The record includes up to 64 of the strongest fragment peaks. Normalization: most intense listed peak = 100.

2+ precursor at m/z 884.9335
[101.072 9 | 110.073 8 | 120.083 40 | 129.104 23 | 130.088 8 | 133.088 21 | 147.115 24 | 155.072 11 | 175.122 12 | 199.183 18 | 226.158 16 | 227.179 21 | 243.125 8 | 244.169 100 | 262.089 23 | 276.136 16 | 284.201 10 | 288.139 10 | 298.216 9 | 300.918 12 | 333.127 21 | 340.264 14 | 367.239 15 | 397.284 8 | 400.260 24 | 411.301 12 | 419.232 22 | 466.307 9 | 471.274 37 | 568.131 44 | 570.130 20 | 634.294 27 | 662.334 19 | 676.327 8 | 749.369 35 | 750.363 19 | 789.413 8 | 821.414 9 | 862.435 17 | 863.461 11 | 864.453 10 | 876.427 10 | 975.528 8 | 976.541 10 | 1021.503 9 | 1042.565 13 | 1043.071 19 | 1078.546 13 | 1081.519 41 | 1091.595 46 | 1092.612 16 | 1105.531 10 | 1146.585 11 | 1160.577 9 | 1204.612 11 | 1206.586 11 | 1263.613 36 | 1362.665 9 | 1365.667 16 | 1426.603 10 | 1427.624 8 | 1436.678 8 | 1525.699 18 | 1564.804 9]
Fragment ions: 147.115 y(1); 244.169 y(2); 1105.531 y(9); 1204.612 y(10); 1525.699 b(13); 129.104 y(1)-H2O; 130.088 y(1)-NH3; 226.158 y(2)-H2O; 288.139 b(3)-H2O; 876.427 p-NH3++; 101.072 imm(Q); 110.073 imm(H); 120.083 imm(F)
Potential peptides: {"GTFQMVFDHYEAVPK": "probable"}
Modifications: none
Formula: C82H117N19O23S
Mass error: +13.2 ppm
Backbone bonds with an ion: 4 of 14
Observed mass: 1767.852 Da
Order taken from the database: G1-M5, F7-V13

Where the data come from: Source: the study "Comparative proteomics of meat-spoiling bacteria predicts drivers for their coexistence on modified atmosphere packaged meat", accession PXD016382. The sample: material: bacterial cells; medium: meat simulation medium; time: exponential growth phase. Protease: trypsin. Instrument and fragmentation method: Q Exactive HF-X, HCD.